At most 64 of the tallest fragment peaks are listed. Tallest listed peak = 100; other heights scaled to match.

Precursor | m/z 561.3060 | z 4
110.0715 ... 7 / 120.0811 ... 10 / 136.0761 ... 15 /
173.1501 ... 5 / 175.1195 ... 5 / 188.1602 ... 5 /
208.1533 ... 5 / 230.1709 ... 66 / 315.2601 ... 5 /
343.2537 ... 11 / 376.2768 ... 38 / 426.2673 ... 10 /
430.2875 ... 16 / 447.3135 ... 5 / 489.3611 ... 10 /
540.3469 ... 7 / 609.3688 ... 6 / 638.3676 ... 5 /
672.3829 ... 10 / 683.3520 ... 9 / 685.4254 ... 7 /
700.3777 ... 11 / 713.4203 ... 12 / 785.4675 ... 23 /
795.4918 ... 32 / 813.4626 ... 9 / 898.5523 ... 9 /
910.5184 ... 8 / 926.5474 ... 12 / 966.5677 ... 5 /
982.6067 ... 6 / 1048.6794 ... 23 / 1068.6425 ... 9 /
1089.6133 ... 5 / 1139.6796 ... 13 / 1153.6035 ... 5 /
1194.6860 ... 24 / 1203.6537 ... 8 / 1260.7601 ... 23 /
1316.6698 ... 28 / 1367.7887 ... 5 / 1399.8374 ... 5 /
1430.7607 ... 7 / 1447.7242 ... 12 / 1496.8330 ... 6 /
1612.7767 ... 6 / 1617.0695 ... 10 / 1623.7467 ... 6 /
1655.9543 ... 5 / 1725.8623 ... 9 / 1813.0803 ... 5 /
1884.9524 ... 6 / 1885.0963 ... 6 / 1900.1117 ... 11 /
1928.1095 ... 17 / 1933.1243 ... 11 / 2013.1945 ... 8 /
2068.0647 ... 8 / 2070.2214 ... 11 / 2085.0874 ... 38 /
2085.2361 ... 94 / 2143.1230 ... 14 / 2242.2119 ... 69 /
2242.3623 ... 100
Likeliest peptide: none found

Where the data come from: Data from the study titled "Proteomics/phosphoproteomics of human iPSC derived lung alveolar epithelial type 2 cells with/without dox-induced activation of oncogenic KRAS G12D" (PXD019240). Sampled organism(s): Homo sapiens. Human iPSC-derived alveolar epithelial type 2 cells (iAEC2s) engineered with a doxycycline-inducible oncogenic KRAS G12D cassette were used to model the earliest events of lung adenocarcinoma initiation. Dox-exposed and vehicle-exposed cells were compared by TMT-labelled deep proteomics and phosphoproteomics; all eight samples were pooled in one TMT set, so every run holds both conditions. The digestion used trypsin. Mass spectrometer: Q Exactive HF-X. Peaks come from MaxQuant's processed lists, in which most multiply charged fragments are given as 1+.